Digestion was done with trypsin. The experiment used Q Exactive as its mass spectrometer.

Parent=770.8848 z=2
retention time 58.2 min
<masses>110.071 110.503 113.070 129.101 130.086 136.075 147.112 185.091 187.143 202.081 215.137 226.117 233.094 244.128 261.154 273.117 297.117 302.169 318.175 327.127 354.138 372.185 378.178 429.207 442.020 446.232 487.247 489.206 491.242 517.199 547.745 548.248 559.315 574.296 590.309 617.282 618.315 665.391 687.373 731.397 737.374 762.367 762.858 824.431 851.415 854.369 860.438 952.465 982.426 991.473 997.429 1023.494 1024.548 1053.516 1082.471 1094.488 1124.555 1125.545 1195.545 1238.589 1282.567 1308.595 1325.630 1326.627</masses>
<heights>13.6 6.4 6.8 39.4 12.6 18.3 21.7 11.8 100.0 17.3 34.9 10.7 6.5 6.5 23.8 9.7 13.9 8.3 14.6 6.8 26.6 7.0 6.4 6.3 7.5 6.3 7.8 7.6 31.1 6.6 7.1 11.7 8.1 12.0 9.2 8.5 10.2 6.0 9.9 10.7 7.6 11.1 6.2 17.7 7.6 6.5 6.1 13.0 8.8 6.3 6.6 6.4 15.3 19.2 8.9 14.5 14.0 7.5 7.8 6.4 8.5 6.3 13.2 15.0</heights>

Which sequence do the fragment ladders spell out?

For the precursor at m/z 770.8848 in charge state 2+, the neutral mass is 1539.755 Da.

The y-ion series, read from the C-terminus, with a start of 19.018 (water plus a proton):
y1 147.112: +128.094 = K
y2 261.154: +114.042 = N
y3 318.175: +57.021 = G
y4 446.232: +128.057 = Q
y5 559.315: +113.083 = L/I
y6 687.373: +128.058 = Q
y7 824.431: +137.058 = H
y9 1024.548: +200.117 = a mass that would fit L/I + S, or T + V
Gap from the last y ion to MH+: 516.21 = unidentified residues

b series, read from the N-terminus, beginning at a proton (1.007):
b? 297.117: +296.110 = unidentified residues
b? 354.138: +57.021 = G
b? 517.199: +163.061 = Y
b? 854.369: +337.170 = unidentified residues
b? 982.426: +128.057 = Q

Sequence with mass gaps: [296.110]GY[200.117]HQLQGNK. Read L as L or I.

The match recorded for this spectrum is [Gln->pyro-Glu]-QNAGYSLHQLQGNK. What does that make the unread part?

296.110: [Gln->pyro-Glu]-QNA, 296.112 by calculation
200.117: SL, 200.116 by calculation
The peptide's calculated mass is 1539.743 Da.

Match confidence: fairly confident, 90%
Alternative assignments: TLSNATTNFVTENK isolated at M+1 - doubtful, 5%
Peak annotations, taking the likeliest candidate: 110.071 [immonium H] | 129.101 [y1-H2O] | 130.086 [y1-NH3] | 136.075 [immonium Y] | 147.112 [y1] | 244.128 [y2-NH3] | 261.154 [y2] | 297.117 [b3] | 318.175 [y3] | 354.138 [b4] | 429.207 [y4-NH3] | 446.232 [y4] | 489.206 [a5] | 517.199 [b5] | 559.315 [y5] | 687.373 [y6] | 824.431 [y7] | 854.369 [b8] | 982.426 [b9] | 1024.548 [y9]